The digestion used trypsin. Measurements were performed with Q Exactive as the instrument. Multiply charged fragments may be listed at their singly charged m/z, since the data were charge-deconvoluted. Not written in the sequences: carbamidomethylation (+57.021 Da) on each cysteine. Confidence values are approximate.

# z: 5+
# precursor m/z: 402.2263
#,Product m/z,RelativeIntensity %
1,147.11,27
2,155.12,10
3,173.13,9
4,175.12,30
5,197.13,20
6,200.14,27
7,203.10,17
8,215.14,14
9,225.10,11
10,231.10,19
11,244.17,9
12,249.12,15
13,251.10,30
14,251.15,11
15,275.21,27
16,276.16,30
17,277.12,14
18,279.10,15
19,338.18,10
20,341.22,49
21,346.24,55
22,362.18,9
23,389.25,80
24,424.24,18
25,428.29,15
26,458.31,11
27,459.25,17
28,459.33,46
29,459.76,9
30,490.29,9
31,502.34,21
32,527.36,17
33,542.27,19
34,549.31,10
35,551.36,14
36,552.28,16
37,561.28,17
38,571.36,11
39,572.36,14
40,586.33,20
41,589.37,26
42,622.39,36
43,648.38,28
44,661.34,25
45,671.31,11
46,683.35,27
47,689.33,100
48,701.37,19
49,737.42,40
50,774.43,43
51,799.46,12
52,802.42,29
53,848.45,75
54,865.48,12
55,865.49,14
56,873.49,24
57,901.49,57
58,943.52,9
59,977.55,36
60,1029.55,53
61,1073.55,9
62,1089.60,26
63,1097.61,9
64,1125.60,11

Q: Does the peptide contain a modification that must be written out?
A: Modifications to report: none.

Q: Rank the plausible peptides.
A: TEIHAHLVQLQDYLAKK
Confidence: secure

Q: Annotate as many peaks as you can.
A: y1 = 147.11; int AK = 200.14; a2 = 203.10; b2 = 231.10; int DY-CO = 251.10; int IH = 251.15; y2 = 275.21; int DY = 279.10; int LVQ = 341.22; y3 = 346.24; b11 3+ = 424.24; y4 = 459.33; b5 = 552.28; y5 = 622.39; a6 = 661.34; b6 = 689.33; y6 = 737.42; a7 = 774.43; b7 = 802.42; y7-NH3 = 848.45; y7 = 865.48; a8 = 873.49; b8 = 901.49; b9 = 1029.55; y9-NH3 = 1089.60; b10-NH3 = 1125.60

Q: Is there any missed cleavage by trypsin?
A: It contains 1, located after K16.